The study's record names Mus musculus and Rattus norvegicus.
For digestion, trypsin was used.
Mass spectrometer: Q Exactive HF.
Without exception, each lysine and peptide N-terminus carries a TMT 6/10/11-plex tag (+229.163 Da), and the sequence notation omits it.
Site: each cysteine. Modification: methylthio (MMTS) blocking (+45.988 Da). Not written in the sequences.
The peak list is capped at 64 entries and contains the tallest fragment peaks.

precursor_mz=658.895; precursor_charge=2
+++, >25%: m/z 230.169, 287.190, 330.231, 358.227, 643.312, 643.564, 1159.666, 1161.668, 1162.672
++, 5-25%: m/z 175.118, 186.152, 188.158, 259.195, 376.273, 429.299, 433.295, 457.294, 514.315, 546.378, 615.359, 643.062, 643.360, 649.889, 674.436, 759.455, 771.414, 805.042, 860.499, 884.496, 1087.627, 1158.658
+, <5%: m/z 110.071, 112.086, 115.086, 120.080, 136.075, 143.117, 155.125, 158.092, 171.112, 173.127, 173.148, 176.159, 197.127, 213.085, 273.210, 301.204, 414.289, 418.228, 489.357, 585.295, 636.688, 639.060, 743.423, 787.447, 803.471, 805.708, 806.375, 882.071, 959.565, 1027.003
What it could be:
- GAVGEQLGK [0.99]
Calculated mass: 1315.7865 Da | Bond coverage: 8 of 8 | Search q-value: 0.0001 | Precursor neutral mass: 1315.775 Da
Peaks accounted for:
y1	376.273
y2	433.295
y3	546.378
y4	674.436
y5	803.471
y6	860.499
y7	959.565
b1	287.190
b2	358.227
b3	457.294
b4	514.315
b5	643.360
b6	771.414
b7	884.496
a1	259.195
a2	330.231
a3	429.299
a5	615.359
a6	743.423
p-H2O(2+)	649.889
tag ion	230.169